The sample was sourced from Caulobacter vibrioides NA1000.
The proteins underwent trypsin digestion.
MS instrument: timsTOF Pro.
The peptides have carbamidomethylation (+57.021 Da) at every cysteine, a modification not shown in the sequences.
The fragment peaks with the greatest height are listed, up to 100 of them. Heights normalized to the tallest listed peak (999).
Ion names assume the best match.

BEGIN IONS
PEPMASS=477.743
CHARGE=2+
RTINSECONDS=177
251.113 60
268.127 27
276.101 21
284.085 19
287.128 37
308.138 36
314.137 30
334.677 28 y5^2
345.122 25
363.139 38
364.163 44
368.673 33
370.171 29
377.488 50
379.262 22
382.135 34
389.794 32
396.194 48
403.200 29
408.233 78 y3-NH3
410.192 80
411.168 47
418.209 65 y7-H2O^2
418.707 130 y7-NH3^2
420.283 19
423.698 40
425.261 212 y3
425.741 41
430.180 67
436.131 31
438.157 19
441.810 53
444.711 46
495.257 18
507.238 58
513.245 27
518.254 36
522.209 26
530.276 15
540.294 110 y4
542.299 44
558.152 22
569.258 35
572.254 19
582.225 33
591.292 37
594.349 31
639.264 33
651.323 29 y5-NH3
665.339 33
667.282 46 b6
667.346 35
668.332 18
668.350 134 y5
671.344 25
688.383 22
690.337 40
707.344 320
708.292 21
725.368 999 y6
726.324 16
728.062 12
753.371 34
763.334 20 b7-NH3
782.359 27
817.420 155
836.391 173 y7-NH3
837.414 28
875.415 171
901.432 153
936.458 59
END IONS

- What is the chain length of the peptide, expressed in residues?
  8 residues long.

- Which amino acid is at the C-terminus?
  Arginine, i.e. R.

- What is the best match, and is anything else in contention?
  1. TQGQDHLR	98%

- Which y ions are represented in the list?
  y3, y4, y5 and y6.